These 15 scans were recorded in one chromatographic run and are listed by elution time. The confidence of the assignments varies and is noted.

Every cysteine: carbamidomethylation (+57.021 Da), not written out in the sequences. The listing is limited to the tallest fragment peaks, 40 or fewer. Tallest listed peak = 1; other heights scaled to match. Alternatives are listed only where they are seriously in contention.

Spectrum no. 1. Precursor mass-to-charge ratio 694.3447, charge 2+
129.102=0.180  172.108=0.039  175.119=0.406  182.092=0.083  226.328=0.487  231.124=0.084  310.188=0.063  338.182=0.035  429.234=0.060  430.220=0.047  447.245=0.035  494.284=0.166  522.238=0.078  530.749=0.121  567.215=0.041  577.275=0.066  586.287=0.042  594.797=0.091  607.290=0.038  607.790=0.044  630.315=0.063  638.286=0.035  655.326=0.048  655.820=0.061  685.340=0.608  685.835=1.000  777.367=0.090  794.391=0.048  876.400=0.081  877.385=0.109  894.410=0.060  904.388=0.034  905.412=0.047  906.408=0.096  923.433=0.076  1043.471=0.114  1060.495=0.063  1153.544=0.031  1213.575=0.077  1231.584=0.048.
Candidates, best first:
1. QAKHEANDYRR [near certain, 99%]
Theoretical neutral mass: 1386.6753 Da
Explained intensity: 75%
Bond coverage: 7 of 10
Order taken from the database: A6-D8, Y9-R10
Matched peaks: precursor-NH3(2+) at 685.84; precursor-H2O(2+) at 685.34; y(1) at 175.12; y(3) at 494.28; y(8)(2+) at 530.75; y(8)-NH3 at 1043.47; b(8)-NH3 at 877.39; y(7)-NH3 at 906.41; y(9)(2+) at 594.80; y(6)-NH3 at 777.37; b(2)-H2O at 182.09; b(8)-H2O at 876.40; y(8)-NH3(2+) at 522.24; b(10) at 1213.58; y(7) at 923.43; b(5)-NH3 at 577.28; y(8) at 1060.50; b(3)-H2O at 310.19; y(10)(2+) at 630.32; b(8) at 894.41; y(6) at 794.39; b(10)(2+) isotope at 607.79; y(9)-NH3(2+) at 586.29; a(2) at 172.11; b(10)(2+) at 607.29; b(4)-H2O at 447.25

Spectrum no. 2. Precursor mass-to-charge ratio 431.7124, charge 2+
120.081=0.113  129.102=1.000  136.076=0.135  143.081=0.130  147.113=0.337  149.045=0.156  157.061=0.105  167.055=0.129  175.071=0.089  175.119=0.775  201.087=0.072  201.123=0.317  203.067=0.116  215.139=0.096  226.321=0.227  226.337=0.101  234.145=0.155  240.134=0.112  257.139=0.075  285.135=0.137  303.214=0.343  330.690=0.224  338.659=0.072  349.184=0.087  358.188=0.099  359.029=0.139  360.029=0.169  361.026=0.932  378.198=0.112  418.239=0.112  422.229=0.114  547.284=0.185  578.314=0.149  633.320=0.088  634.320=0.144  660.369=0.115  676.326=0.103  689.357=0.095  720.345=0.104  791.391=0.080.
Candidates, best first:
1. AAEEVESK [very likely, 90%]
Theoretical neutral mass: 861.4080 Da
Explained intensity: 22%
Bond coverage: 3 of 7
Order taken from the database: E3-E6
Matched peaks: y(1)-H2O at 129.10; y(1) at 147.11; y(2) at 234.15; b(2) at 143.08; y(6) at 720.35

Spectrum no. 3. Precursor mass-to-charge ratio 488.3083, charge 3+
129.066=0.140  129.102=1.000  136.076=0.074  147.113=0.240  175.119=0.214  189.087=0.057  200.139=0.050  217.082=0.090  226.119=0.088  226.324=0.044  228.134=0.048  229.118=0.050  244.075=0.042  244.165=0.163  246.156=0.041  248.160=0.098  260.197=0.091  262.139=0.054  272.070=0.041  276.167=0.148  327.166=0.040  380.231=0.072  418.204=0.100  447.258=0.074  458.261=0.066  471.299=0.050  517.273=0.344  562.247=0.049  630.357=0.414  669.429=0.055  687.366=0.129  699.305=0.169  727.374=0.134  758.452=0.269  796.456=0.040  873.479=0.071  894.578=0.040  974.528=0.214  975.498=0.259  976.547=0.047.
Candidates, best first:
1. KAAGAAVPKPTPVKK [very likely, 90%]
Theoretical neutral mass: 1461.9031 Da
Explained intensity: 28%
Bond coverage: 4 of 14
Order taken from the database: K1-A2, A3-V7, P8-K9, P10-K14
Matched peaks: y(1)-H2O at 129.10; y(1) at 147.11; b(7)-H2O(2+) at 276.17; y(6) at 669.43; b(2) at 200.14; y(8) at 894.58

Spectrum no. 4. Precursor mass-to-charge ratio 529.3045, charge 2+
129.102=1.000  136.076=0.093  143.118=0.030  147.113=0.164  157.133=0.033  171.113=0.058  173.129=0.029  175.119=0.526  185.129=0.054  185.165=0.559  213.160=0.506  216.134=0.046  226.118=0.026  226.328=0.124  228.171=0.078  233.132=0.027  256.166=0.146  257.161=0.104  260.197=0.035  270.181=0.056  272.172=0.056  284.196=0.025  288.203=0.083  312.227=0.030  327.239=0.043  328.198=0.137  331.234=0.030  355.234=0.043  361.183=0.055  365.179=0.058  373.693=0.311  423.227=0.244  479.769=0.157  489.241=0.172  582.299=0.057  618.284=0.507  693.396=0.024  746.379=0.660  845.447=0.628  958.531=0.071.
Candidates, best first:
1. VLVKEQGER [near certain, 99%]
Theoretical neutral mass: 1056.5928 Da
Explained intensity: 64%
Bond coverage: 7 of 8
Order taken from the database: G7-E8
Matched peaks: y(6) at 746.38; y(7) at 845.45; a(2) at 185.17; y(1) at 175.12; y(5) at 618.28; b(2) at 213.16; y(6)(2+) at 373.69; y(7)(2+) at 423.23; y(4) at 489.24; y(8)(2+) at 479.77; int VK at 228.17; y(8) at 958.53; y(6)-NH3(2+) at 365.18; y(3) at 361.18; b(3) at 312.23

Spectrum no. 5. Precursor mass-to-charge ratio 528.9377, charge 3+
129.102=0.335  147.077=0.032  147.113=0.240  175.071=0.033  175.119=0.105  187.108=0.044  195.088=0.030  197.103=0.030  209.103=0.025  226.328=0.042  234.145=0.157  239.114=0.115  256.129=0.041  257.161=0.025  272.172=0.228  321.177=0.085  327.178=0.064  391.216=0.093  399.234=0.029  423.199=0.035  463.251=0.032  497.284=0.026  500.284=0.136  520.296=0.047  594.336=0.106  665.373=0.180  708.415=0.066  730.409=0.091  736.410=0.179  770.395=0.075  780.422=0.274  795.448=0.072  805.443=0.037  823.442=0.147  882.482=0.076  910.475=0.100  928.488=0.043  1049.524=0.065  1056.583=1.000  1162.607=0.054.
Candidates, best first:
1. DVAHLGPDPHRQSR [very likely, 90%]
Theoretical neutral mass: 1583.7917 Da
Explained intensity: 13%
Bond coverage: 4 of 13
Order taken from the database: D1-H4, G6-D8, P9-S13
Matched peaks: y(6) at 780.42; y(1) at 175.12; y(9) at 1049.52; y(10) at 1162.61; a(2) at 187.11; b(4) at 423.20

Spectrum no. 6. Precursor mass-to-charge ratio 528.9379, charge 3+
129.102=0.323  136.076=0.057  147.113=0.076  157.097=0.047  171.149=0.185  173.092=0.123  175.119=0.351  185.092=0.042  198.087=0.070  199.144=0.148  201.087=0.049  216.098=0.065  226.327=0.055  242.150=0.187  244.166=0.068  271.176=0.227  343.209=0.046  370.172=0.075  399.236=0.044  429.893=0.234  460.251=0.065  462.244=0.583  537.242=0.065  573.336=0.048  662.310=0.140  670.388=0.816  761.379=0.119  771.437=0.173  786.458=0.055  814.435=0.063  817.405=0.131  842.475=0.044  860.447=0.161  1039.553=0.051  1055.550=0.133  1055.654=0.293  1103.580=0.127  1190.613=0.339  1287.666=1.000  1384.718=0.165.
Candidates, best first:
1. EAPPSSTESSIRPAR [near certain, 99%]
Theoretical neutral mass: 1583.7903 Da
Explained intensity: 44%
Bond coverage: 7 of 14
Order taken from the database: E1-A2, S6-E8, S9-R12, P13-A14
Matched peaks: y(12) at 1287.67; y(13)(3+) at 462.24; y(1) at 175.12; y(11) at 1190.61; y(12)(3+) at 429.89; y(13) at 1384.72; y(10) at 1103.58; a(2) at 173.09; y(7) at 786.46; b(2) at 201.09; y(3) at 343.21

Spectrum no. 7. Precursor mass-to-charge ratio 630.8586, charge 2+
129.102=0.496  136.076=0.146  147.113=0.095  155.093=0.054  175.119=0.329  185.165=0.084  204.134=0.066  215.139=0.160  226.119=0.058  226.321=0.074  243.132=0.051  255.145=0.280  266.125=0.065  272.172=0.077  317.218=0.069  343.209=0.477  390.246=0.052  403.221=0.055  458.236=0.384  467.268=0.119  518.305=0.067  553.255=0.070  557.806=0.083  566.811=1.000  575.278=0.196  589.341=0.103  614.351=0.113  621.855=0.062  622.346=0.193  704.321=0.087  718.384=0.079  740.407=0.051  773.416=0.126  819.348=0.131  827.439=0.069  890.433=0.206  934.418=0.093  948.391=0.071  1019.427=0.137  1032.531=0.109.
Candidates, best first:
1. LVDRLETMRK [toss-up, 60%]
2. something else [toss-up, 40%]
Matched peaks: y(1)-H2O at 129.10; precursor-NH3(2+) at 622.35; y(7)(2+) at 467.27; y(1) at 147.11; a(2) at 185.17; b(9)(2+) at 557.81; precursor-H2O(2+) at 621.86

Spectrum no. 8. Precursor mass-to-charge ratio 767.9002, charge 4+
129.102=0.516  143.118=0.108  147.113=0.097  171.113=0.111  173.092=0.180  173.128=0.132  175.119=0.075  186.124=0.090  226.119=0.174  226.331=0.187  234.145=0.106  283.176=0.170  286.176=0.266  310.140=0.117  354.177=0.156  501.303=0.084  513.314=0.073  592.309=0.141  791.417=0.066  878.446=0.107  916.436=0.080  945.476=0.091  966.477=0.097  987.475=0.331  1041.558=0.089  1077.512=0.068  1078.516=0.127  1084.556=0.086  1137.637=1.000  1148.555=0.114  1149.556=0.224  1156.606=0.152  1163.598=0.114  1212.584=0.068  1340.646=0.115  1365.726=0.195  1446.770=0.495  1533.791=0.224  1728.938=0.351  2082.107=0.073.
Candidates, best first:
1. KQELDSSQAPQQPGKPPDPGRPTQPGLSK [very likely, 90%]
Theoretical neutral mass: 3067.5687 Da
Explained intensity: 65%
Bond coverage: 9 of 28
Order taken from the database: K1-Q8, P10-Q11, P13-K15, P16-D18, P19-Q24, P25-L27
Matched peaks: y(11) at 1137.64; y(1)-H2O at 129.10; y(14) at 1446.77; y(17) at 1728.94; b(9) at 987.48; int PQ at 226.12; int PGK at 283.18; int PQQ at 354.18; int PGKPPD at 592.31; int PPD at 310.14; b(12) at 1340.65; int GL at 171.11; int GL-CO at 143.12; y(2) at 234.15; y(1) at 147.11; b(18)(2+) at 966.48; int GK at 186.12; y(20)(2+) at 1041.56; y(5) at 501.30; b(8) at 916.44; y(20) at 2082.11; b(11) at 1212.58

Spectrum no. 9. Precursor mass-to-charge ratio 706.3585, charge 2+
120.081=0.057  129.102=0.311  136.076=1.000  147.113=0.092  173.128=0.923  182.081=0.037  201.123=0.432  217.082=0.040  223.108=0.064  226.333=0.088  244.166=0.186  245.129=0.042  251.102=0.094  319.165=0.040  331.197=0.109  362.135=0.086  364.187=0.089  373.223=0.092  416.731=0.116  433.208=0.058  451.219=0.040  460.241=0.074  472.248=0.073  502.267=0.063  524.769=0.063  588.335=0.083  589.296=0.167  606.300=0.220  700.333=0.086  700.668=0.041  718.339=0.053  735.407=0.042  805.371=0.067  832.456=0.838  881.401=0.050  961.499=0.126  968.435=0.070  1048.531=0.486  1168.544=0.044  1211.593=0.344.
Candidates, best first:
1. SLYSEPFKESPK [near certain, 99%]
Theoretical neutral mass: 1410.7031 Da
Explained intensity: 91%
Bond coverage: 10 of 11
Order taken from the database: S1-L2
Matched peaks: immonium Y at 136.08; a(2) at 173.13; y(7) at 832.46; y(9) at 1048.53; b(2) at 201.12; y(10) at 1211.59; y(1)-H2O at 129.10; y(10)(2+) at 606.30; y(2) at 244.17; int PFKES at 589.30; y(8) at 961.50; y(7)(2+) at 416.73; y(3) at 331.20; int YS at 251.10; int PFK at 373.22; y(1) at 147.11; b(3) at 364.19; y(5) at 588.34; y(4) at 460.24; y(8)-H2O(2+) at 472.25; int YS-CO at 223.11; int EPFK at 502.27; y(9)(2+) at 524.77; b(4)-H2O at 433.21; immonium F at 120.08; b(10) at 1168.54; int PF at 245.13; y(6) at 735.41; b(4) at 451.22; int SE at 217.08

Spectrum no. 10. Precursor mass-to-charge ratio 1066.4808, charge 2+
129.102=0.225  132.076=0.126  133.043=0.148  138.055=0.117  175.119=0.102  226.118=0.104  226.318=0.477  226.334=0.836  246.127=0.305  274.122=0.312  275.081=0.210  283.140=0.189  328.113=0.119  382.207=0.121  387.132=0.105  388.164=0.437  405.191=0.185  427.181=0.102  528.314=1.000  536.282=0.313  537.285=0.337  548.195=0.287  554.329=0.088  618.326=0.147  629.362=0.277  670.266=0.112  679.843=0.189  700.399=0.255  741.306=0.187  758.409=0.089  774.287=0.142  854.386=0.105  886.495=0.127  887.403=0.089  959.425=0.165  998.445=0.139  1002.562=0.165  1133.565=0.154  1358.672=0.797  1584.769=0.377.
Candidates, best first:
1. CLNCPEPQCSSVATPGQVK [near certain, 99%]
Theoretical neutral mass: 2130.9496 Da
Explained intensity: 59%
Bond coverage: 9 of 18
Order taken from the database: C1-L2, P5-E6, P7-Q8, C9-S10, S11-V12, P15-K19
Matched peaks: y(5) at 528.31; y(13) at 1358.67; b(3) at 388.16; y(15) at 1584.77; b(2) at 274.12; a(2) at 246.13; b(4) at 548.20; y(6) at 629.36; y(7) at 700.40; y(1)-H2O at 129.10; int NC at 275.08; int PGQ at 283.14; y(13)(2+) at 679.84; y(11) at 1133.57; a(1) at 133.04; b(6) at 774.29; y(9) at 886.50; int PGQV at 382.21; int CPE at 387.13; int PQ at 226.12

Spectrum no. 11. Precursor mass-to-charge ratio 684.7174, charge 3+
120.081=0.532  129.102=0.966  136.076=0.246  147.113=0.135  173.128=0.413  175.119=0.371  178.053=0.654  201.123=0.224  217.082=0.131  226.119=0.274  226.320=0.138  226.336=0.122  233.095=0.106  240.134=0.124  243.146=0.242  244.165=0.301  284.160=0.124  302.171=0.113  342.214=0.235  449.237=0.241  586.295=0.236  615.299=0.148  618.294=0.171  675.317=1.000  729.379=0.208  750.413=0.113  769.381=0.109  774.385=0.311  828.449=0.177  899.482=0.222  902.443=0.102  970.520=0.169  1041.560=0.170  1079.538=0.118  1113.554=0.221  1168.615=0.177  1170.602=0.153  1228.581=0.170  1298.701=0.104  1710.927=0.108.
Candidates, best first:
1. NKVVIAEKEAAAVEELNPK [near certain, 99%]
Theoretical neutral mass: 2051.1263 Da
Explained intensity: 35%
Bond coverage: 11 of 18
Order taken from the database: N1-K2, V4-E7, E14-N17
Matched peaks: y(1)-H2O at 129.10; y(2) at 244.17; b(2)-NH3 at 226.12; b(2) at 243.15; b(3) at 342.21; y(8) at 899.48; y(6) at 729.38; y(7) at 828.45; y(10) at 1041.56; y(9) at 970.52; y(11) at 1170.60; y(1) at 147.11; y(16) at 1710.93; y(12) at 1298.70
Likely co-fragmented peptide: SLTMVEDNDDEEEDGDELLHHHR [z=4] - y(1) at 175.12; b(2) at 201.12; b(3) at 302.17; y(3) at 449.24; y(4) at 586.30; y(9) at 1113.55; y(10) at 1228.58

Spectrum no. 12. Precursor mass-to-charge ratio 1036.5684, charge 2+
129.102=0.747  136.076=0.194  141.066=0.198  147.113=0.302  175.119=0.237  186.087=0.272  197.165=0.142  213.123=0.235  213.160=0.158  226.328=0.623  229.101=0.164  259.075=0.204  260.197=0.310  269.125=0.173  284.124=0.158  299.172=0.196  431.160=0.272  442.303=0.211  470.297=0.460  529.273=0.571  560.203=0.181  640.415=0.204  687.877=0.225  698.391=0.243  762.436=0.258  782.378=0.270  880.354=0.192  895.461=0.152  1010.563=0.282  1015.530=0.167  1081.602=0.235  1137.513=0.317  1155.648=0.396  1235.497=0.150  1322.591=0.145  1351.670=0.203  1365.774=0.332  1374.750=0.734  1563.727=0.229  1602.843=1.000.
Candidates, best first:
1. KVLEPMPTTAEISTSGAVLK [very likely, 90%]
Theoretical neutral mass: 2071.1235 Da
Explained intensity: 38%
Bond coverage: 5 of 19
Order taken from the database: K1-E4, P5-M6, P7-I12, S13-V18
Matched peaks: y(16) at 1602.84; y(1)-H2O at 129.10; y(14) at 1374.75; b(4) at 470.30; y(2) at 260.20; y(1) at 147.11; y(8) at 762.44; b(6) at 698.39; y(14)(2+) at 687.88; a(4) at 442.30

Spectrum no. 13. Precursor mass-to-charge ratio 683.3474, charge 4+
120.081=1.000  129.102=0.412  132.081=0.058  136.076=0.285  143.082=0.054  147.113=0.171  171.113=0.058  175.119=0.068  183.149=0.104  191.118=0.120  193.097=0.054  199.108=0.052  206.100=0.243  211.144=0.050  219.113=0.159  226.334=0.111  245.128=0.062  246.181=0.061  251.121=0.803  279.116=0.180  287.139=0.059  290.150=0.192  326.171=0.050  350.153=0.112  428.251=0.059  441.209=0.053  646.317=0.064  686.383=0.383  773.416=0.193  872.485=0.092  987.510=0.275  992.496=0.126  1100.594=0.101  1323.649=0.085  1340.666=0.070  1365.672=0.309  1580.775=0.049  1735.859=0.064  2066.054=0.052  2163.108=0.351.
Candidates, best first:
1. MFAAFPTTKTYFSHIDVSPGSAQVK [near certain, 99%]
Theoretical neutral mass: 2729.3523 Da
Explained intensity: 78%
Bond coverage: 12 of 24
Order taken from the database: M1-F2, A4-F5, T7-K9, T10-H14, P19-Q23
Matched peaks: immonium F at 120.08; a(2) at 251.12; y(1)-H2O at 129.10; y(7) at 686.38; y(20) at 2163.11; immonium Y at 136.08; y(10) at 987.51; y(8) at 773.42; int FAA at 290.15; b(2) at 279.12; y(1) at 147.11; int FA at 219.11; int FA-CO at 191.12; b(3) at 350.15; y(11) at 1100.59; y(9) at 872.49; y(16) at 1735.86; int FP at 245.13; y(2) at 246.18; y(4)-NH3 at 428.25; int PT-CO at 171.11; int AA at 143.08; int PGSAQ at 441.21; int PT at 199.11; y(19) at 2066.05

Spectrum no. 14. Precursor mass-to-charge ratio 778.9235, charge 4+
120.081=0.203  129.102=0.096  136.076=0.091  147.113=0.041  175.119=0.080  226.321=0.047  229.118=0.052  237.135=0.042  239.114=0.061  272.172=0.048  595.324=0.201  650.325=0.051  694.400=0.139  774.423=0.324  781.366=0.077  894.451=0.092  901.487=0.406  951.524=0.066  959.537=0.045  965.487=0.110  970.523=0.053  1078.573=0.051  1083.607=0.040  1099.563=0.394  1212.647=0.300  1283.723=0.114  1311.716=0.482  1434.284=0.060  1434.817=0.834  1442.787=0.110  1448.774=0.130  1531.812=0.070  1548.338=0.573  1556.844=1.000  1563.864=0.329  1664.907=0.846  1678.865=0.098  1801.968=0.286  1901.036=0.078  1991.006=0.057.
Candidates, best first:
1. LDLERETIELVHTEPTNVAQLPSRVPR [very likely, 90%]
Theoretical neutral mass: 3111.6677 Da
Explained intensity: 78%
Bond coverage: 11 of 26
Order taken from the database: L1-D2, L3-I8, P15-N17, V18-V25
Matched peaks: precursor(2+) at 1556.84; y(15) at 1664.91; y(13) at 1434.82; b(11) at 1311.72; y(16)(2+) at 901.49; b(9) at 1099.56; y(14) at 1563.86; precursor-H2O(4+) at 774.42; b(10) at 1212.65; y(16) at 1801.97; y(6)-NH3 at 694.40; b(12) at 1448.77; a(11) at 1283.72; y(25)(2+) at 1442.79; b(14) at 1678.87; y(1) at 175.12; y(17) at 1901.04; b(13)-H2O at 1531.81; int HT at 239.11; y(25)-NH3(2+) at 1434.28; b(17) at 1991.01; b(8) at 970.52; b(2) at 229.12; y(2) at 272.17; int VH at 237.14
Likely co-fragmented peptide: GSFGELALMYNTPR [z=2] - y(5) at 650.33; y(6) at 781.37; y(7) at 894.45; y(8) at 965.49; y(9) at 1078.57

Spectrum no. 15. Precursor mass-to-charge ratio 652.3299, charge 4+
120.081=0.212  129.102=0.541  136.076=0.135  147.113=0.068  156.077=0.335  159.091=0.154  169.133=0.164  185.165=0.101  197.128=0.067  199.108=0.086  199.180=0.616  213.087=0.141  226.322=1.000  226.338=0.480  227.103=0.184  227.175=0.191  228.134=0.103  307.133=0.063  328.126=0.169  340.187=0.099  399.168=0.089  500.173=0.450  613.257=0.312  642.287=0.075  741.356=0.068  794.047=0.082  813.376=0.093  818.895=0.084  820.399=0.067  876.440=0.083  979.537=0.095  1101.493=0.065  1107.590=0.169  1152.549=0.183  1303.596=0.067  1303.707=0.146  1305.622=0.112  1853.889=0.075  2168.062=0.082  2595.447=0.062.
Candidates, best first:
1. LLPDWKDVEETKPELSLLGDGDH [very likely, 90%]
Theoretical neutral mass: 2605.2912 Da
Explained intensity: 43%
Bond coverage: 10 of 22
Order taken from the database: P3-D4, W5-K6, D7-V8, E9-K12, P13-L15, S16-L17, G19-D20, G21-D22
Matched peaks: a(2) at 199.18; y(5) at 500.17; y(1) at 156.08; y(6) at 613.26; b(2) at 227.18; y(11) at 1152.55; y(3) at 328.13; immonium W at 159.09; int PEL at 340.19; y(8) at 813.38; int PDW at 399.17; y(19) at 2168.06; y(21)(3+) at 794.05; int PDWKD at 642.29; y(17) at 1853.89; int PDWKDV at 741.36; y(15)(2+) at 820.40; y(6)(2+) at 307.13

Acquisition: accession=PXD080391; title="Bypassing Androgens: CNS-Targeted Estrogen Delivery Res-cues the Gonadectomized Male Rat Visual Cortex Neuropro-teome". Biological source: Rattus norvegicus. The study asks how androgen deprivation by orchiectomy changes the visual cortex proteome of male Brown Norway rats. It also tests whether brain-targeted estradiol delivery from DHED prodrug eye drops reverses these changes. The discovery comparison is intact (naive) versus orchiectomized rats, n=5 each; a second set compares orchiectomized rats given DHED or vehicle eye drops for 21 days. Recorded for this sample: strain: Brown Norway; material: visual cortex; treatment: orchiectomy. Enzymatic digestion was performed using trypsin. Spectrometer: Orbitrap Exploris 480.